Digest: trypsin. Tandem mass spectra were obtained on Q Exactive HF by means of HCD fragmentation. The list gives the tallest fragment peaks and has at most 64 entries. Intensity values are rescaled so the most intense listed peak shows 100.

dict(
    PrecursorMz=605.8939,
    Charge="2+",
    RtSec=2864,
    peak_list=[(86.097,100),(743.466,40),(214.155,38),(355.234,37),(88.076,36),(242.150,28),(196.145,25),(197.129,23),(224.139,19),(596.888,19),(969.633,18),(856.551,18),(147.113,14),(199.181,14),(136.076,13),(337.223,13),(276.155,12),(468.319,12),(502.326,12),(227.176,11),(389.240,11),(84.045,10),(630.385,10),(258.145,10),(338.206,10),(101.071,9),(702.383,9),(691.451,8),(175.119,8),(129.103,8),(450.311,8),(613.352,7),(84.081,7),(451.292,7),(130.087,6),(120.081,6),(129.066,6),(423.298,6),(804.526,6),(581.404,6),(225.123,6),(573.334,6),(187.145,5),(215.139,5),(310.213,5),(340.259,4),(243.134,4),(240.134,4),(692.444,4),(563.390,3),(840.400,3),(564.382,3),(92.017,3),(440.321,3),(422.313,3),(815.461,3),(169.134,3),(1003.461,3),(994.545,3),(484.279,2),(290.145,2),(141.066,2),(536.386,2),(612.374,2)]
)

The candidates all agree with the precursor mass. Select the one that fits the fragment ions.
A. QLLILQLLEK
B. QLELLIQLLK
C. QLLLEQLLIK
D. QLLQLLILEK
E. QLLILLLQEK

Answer: A

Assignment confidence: very strong, 99%
What each peak is:
mz,ion
147.113,y1
276.155,y2
389.240,y3
502.326,y4
630.385,y5
743.466,y6
856.551,y7
969.633,y8
242.150,b2
355.234,b3
468.319,b4
581.404,b5
129.103,y1-H2O
130.087,y1-NH3
258.145,y2-H2O
612.374,y5-H2O
613.352,y5-NH3
224.139,b2-H2O
225.123,b2-NH3
337.223,b3-H2O
338.206,b3-NH3
450.311,b4-H2O
451.292,b4-NH3
563.390,b5-H2O
691.451,b6-H2O
101.071,a1
214.155,a2
440.321,a4
596.888,parent-H2O++
199.181,int(LL-CO)
215.139,int(LE-CO)
227.176,int(LL)
243.134,int(LE)
340.259,int(LLI)
484.279,int(QLLE)
84.045,imm(E-H2O)
84.081,imm(K-NH3)
86.097,imm(L/I)